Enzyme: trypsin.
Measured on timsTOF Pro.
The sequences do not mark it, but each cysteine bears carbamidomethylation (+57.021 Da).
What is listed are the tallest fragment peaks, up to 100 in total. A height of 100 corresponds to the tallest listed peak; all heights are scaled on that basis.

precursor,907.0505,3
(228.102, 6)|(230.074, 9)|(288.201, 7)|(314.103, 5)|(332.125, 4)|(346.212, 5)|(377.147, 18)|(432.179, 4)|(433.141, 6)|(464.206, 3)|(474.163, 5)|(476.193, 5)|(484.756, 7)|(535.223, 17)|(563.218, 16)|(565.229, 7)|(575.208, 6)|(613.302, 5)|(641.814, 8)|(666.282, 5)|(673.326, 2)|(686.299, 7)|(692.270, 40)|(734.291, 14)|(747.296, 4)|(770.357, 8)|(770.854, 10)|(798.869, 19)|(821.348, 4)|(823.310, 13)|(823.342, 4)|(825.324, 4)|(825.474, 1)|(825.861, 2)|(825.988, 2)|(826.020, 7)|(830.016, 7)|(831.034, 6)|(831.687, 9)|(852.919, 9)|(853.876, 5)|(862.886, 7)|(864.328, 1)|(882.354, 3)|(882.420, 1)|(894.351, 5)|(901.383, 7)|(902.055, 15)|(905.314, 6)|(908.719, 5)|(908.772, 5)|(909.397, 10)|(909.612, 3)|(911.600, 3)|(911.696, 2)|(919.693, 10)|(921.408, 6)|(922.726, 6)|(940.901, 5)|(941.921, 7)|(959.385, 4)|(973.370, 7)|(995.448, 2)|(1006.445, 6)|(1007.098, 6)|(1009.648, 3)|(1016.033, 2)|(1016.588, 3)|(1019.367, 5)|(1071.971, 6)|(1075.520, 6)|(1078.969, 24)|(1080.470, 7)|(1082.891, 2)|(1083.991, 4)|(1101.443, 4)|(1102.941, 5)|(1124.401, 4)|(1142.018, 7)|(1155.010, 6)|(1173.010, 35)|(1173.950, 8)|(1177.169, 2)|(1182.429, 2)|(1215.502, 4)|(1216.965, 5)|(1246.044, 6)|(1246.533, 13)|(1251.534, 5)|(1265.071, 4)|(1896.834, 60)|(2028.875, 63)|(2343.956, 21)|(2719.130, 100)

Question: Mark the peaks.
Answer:
mz,ion
230.074,b2
288.201,y2
377.147,b3
433.141,EMGD internal
474.163,PCSE internal
484.756,y8++
563.218,b4
613.302,y10++
641.814,y11++
692.270,b5
770.357,y13++
770.854,y13++ iso1
798.869,y14++
823.310,b6
853.876,y15-H2O++
862.886,y15++
901.383,p-NH3+++
1078.969,y19++
1896.834,y17
2719.130,p

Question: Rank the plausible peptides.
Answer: DNFWEMGDQGPCGPCSEIHVDLR 99%

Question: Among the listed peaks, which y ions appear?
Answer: y2, y8, y10, y11, y13, y14, y15, y17 and y19.

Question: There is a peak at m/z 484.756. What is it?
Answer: It is y8++ at m/z 484.756: the last 8 residues (SEIHVDLR), charge 2+.

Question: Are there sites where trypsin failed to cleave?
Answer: Zero.

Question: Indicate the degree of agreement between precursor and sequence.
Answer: Since the calculated m/z is 907.0493, the error works out to +1.3 ppm.